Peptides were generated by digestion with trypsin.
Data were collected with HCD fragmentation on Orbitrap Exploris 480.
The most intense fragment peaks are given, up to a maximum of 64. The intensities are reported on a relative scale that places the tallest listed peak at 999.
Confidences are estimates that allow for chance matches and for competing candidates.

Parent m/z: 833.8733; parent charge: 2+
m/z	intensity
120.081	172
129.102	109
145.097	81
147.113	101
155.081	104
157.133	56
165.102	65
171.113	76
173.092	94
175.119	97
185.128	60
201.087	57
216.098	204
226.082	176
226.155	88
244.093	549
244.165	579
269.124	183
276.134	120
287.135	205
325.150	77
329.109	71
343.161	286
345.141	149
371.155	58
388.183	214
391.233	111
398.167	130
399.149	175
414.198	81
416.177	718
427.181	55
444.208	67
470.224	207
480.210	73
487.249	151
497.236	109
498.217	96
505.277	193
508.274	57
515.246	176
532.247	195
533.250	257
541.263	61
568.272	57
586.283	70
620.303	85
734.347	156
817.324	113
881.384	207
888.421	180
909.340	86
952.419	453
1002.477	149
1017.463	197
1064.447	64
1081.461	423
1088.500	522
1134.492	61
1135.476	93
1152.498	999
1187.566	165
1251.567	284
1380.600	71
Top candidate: ATNEVAEAM[Oxidation]NDNFPK
How sure: very high
Intensity explained: 84%; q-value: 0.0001; From protein: DNA-directed RNA polymerase subunit beta' (rpoC, A0ABY3GSF2); Observed mass: 1665.732 Da; Order not fixed by the main ion series: A1-T2
Marked peaks:
| m/z | ion |
|---|---|
| 120.081 | F immonium |
| 129.102 | y1-H2O |
| 145.097 | a2 |
| 147.113 | y1 |
| 155.081 | b2-H2O |
| 171.113 | int VA |
| 173.092 | b2 |
| 201.087 | int AE |
| 216.098 | int TN |
| 226.082 | int NE-H2O |
| 226.155 | y2-H2O |
| 244.093 | int NE |
| 244.165 | y2 |
| 269.124 | b3-H2O |
| 287.135 | b3 |
| 325.150 | int NEV-H2O |
| 343.161 | int NEV |
| 345.141 | int TNE |
| 388.183 | a4 |
| 391.233 | y3 |
| 398.167 | b4-H2O |
| 399.149 | b4-NH3 |
| 414.198 | int NEVA |
| 416.177 | b4 |
| 444.208 | int TNEV |
| 487.249 | a5 |
| 497.236 | b5-H2O |
| 498.217 | b5-NH3 |
| 505.277 | y4 |
| 515.246 | b5 |
| 568.272 | b6-H2O |
| 586.283 | b6 |
| 620.303 | y5 |
| 734.347 | y6 |
| 881.384 | y7 |
| 888.421 | y8-CH4SO |
| 952.419 | y8 |
| 1017.463 | y9-CH4SO |
| 1081.461 | y9 |
| 1088.500 | y10-CH4SO |
| 1134.492 | y10-H2O |
| 1135.476 | y10-NH3 |
| 1152.498 | y10 |
| 1187.566 | y11-CH4SO |
| 1251.567 | y11 |
| 1380.600 | y12 |